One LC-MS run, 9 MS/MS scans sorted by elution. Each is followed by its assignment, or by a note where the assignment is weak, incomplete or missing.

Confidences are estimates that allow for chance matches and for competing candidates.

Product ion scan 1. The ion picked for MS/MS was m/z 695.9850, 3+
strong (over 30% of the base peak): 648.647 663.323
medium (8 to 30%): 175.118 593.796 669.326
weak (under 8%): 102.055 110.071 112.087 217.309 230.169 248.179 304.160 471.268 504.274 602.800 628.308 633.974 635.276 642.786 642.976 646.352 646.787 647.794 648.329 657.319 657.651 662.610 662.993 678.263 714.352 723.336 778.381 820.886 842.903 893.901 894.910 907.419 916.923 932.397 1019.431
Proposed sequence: (tmt)-ETT(ph)RGNVSNEQQEER, about even; else (tmt)-ET(ph)TRGNVSNEQQEER, about even
Too few site-determining ions to place the modification firmly.
Marked peaks for the leading candidate: 102.055 imm. E | 112.087 imm. R-17 | 175.118 y1 | 230.169 cleaved tag | 304.160 y2 | 663.323 precursor-98(3+) | 714.352 b11-98(2+) | 723.336 y12(2+) | 778.381 b12-98(2+) | 842.903 b13-98(2+) | 907.419 b14-98(2+) | 932.397 y7 | 1019.431 y8

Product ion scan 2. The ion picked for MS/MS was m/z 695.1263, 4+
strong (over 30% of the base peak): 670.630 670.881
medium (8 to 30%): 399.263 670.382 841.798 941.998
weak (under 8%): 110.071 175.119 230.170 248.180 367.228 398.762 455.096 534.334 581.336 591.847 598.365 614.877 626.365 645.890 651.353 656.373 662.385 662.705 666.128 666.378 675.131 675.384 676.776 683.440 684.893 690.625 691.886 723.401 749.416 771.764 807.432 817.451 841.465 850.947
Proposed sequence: (tmt)-HLTK(tmt)EDEASSGSLS(ph)PPAK(tmt)R, highly likely
Theoretical neutral mass: 2776.4729 Da | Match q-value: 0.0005 | Order not fixed by the main ion series: L2-E5, S9-G11, L13-S14, P15-K18
Marked peaks: 110.071 imm. H | 175.119 y1 | 230.170 cleaved tag | 367.228 b1 | 399.263 y5(2+) | 534.334 b5(2+) | 591.847 b6(2+) | 656.373 b7(2+) | 670.630 precursor-98(4+) | 670.881 precursor-98(4+) isotope | 683.440 y4-17 | 684.893 y12-98(2+) | 690.625 precursor-18(4+) | 691.886 b8(2+) | 749.416 y13-98(2+) | 807.432 b11(2+) | 850.947 b12(2+) | 941.998 b14-98(2+)

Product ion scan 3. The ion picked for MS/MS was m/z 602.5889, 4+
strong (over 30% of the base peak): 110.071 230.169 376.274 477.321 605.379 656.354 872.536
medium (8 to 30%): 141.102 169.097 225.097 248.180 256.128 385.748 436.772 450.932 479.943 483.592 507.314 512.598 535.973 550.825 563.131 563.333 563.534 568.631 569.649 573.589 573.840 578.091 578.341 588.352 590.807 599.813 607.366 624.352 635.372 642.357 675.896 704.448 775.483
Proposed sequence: (tmt)-K(tmt)NS(ph)ATSAIHSPAVQTK(tmt), highly likely
Theoretical neutral mass: 2406.3241 Da | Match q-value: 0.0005 | Order not fixed by the main ion series: K1-A7
Marked peaks: 110.071 imm. H | 141.102 int PA-28 | 169.097 int PA | 225.097 int HS | 230.169 cleaved tag | 256.128 int SPA | 376.274 y1 | 385.748 b3-98(2+) | 436.772 y6(2+) | 477.321 y2 | 483.592 b9(3+) | 512.598 b10(3+) | 550.825 b7-98(2+) | 568.631 b12(3+) | 578.091 precursor-98(4+) | 578.341 precursor-98(4+) isotope | 588.352 y3-17 | 590.807 b7-18(2+) | 599.813 b7(2+) | 605.379 y3 | 607.366 b8-98(2+) | 656.354 b8(2+) | 675.896 b9-98(2+) | 704.448 y4 | 775.483 y5 | 872.536 y6

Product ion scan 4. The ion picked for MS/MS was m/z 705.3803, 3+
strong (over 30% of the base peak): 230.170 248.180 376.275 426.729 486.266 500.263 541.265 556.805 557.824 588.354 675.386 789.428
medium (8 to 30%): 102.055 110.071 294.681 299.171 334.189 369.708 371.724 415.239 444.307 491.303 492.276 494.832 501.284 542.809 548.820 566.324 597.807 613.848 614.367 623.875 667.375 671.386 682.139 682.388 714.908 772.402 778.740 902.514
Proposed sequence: (tmt)-RLSSS(ph)SATLLNSPDK(tmt), about even; else (tmt)-RLSS(ph)SSATLLNSPDK(tmt), less likely; else (tmt)-RLS(ph)SSSATLLNSPDK(tmt), less likely; else (tmt)-RLSSSS(ph)ATLLNSPDK(tmt), less likely
Too few site-determining ions to place the modification firmly.
Marked peaks for the leading candidate: 230.170 cleaved tag | 294.681 y3(2+) | 371.724 b5-98(2+) | 376.275 y1 | 415.239 b6-98(2+) | 491.303 y2 | 501.284 b8-98(2+) | 541.265 b8-18(2+) | 557.824 b9-98(2+) | 588.354 y3 | 597.807 b9-18(2+) | 614.367 b10-98(2+) | 671.386 b11-98(2+) | 675.386 y4 | 714.908 b12-98(2+) | 772.402 y5-17 | 789.428 y5 | 902.514 y6

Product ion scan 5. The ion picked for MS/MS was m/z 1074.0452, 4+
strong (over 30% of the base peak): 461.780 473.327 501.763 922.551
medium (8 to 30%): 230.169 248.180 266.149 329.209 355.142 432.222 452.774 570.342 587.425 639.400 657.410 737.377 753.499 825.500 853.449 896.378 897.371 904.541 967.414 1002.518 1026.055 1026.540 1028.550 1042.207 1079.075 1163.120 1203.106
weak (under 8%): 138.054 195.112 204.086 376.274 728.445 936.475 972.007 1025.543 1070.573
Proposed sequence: (tmt)-K(tmt)PSPSAPASSQNSTSGITPAPPC(cam)PT(ph)VEDAPPAPSPK(tmt), more likely than not; else (tmt)-K(tmt)PSPSAPASSQNSTSGITPAPPC(cam)PTVEDAPPAPS(ph)PK(tmt), less likely; else (tmt)-K(tmt)PSPSAPASSQNSTSGIT(ph)PAPPC(cam)PTVEDAPPAPSPK(tmt), less likely
Too few site-determining ions to place the modification firmly.
Marked peaks for the leading candidate: 195.112 int PP | 230.169 cleaved tag | 266.149 int PAP | 329.209 y4(2+) | 355.142 int PPC(cam) | 376.274 y1 | 452.774 y7-18(2+) | 461.780 y7(2+) | 473.327 y2 | 587.425 b1 | 639.400 y4-18 | 657.410 y4 | 728.445 y5 | 753.499 b3-18 | 825.500 y6 | 904.541 y7-18 | 922.551 y7 | 972.007 b16(2+) | 1028.550 b17(2+) | 1079.075 b18(2+) | 1163.120 b20(2+)

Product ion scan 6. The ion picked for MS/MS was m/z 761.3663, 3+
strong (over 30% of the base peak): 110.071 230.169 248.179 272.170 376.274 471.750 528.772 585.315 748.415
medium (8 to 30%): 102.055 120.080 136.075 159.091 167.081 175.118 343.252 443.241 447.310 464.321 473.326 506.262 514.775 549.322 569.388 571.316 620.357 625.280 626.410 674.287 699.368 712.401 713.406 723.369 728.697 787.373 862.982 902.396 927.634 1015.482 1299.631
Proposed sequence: (tmt)-TAFAQHGNIIDLSMDS(ph)PR, highly likely; else (tmt)-TAFAQHGNIIDLS(ph)MDSPR, less likely
Too few site-determining ions to place the modification firmly.
Theoretical neutral mass: 2281.0765 Da | Order not fixed by the main ion series: T1-F3, I10-D11, L12-S16
Marked peaks for the leading candidate: 110.071 imm. H | 120.080 imm. F | 175.118 y1 | 230.169 cleaved tag | 272.170 y2 | 443.241 b6(2+) | 471.750 b7(2+) | 528.772 b8(2+) | 549.322 b3 | 585.315 b9(2+) | 620.357 b4 | 674.287 y6-98 | 699.368 b11(2+) | 728.697 precursor-98(3+) | 748.415 b5 | 787.373 y7-98 | 902.396 y8-98 | 1015.482 y9-98 | 1299.631 y12-98

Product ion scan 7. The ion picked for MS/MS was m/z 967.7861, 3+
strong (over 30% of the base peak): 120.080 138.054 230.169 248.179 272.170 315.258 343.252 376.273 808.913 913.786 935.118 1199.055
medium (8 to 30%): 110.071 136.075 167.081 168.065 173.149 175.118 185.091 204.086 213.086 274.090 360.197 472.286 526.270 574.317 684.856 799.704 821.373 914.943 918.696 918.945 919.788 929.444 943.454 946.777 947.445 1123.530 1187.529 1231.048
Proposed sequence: (tmt)-LPGM(ox)NC(cam)GPDFTPSFANLGRPS(ph)AGGR, highly likely
Theoretical neutral mass: 2900.3302 Da | Order not fixed by the main ion series: P2-D9, F10-S21, A22-G24
Marked peaks: 120.080 imm. F | 175.118 y1 | 230.169 cleaved tag | 315.258 a1 | 343.252 b1 | 360.197 y4 | 526.270 y6-98 | 684.856 y14-98(2+) | 808.913 y16-98(2+) | 914.943 y18-98(2+) | 935.118 precursor-98(3+) | 943.454 y19-98(2+) | 1187.529 b9 | 1231.048 y24-98(2+)

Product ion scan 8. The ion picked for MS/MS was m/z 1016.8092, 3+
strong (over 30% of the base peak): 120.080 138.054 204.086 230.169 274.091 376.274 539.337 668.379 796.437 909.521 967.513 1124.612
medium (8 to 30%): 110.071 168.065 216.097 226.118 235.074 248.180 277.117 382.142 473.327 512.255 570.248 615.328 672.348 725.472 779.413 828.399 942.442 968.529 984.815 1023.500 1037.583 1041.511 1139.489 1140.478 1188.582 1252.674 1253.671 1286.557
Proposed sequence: (tmt)-AAGGEGS(ph)SNVFSM(ox)FEQSQIQEYK(tmt), about even; else (tmt)-AAGGEGSS(ph)NVFSM(ox)FEQSQIQEYK(tmt), about even
Too few site-determining ions to place the modification firmly.
Marked peaks for the leading candidate: 120.080 imm. F | 216.097 int QS | 230.169 cleaved tag | 235.074 int SM(ox) | 277.117 int FE | 376.274 y1 | 382.142 int FSM(ox) | 539.337 y2 | 615.328 b5 | 668.379 y3 | 672.348 b6 | 779.413 y4-17 | 796.437 y4 | 828.399 b8-98 | 909.521 y5 | 942.442 b9-98 | 1037.583 y6 | 1041.511 b10-98 | 1124.612 y7 | 1139.489 b10 | 1188.582 b11-98 | 1252.674 y8 | 1253.671 y8 isotope | 1286.557 b11

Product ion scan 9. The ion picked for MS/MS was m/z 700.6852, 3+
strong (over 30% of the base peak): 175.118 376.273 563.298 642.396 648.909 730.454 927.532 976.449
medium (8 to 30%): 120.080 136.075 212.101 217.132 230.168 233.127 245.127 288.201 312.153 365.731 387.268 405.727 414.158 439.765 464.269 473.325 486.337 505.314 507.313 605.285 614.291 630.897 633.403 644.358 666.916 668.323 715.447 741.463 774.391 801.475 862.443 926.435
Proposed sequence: (tmt)-FGEPNSDVT(ph)NPFVVIR, almost certain
Theoretical neutral mass: 2099.0292 Da | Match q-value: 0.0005 | Order not fixed by the main ion series: F1-E3, P4-N5, S6-D7, V8-N10
Marked peaks: 120.080 imm. F | 175.118 y1 | 212.101 int PN | 217.132 int PF-28 | 230.168 cleaved tag | 245.127 int PF | 288.201 y2 | 365.731 y6(2+) | 387.268 y3 | 414.158 int PNSD | 464.269 y8-98(2+) | 486.337 y4 | 563.298 b3 | 633.403 y5 | 730.454 y6 | 774.391 b5 | 927.532 y8-98 | 976.449 b7

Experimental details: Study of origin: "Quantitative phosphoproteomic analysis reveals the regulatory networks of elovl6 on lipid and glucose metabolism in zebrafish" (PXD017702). Species sampled: Danio rerio. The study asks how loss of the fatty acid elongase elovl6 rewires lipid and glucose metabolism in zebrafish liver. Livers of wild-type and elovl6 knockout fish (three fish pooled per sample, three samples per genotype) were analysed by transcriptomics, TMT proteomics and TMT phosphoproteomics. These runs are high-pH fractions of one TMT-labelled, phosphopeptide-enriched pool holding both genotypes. Sample conditions: material: liver; extract: IMAC phosphopeptide enrichment; tmt mix: wild type and elovl6 knockout livers. The protease used was trypsin. Run on Q Exactive Plus, fragmented with HCD.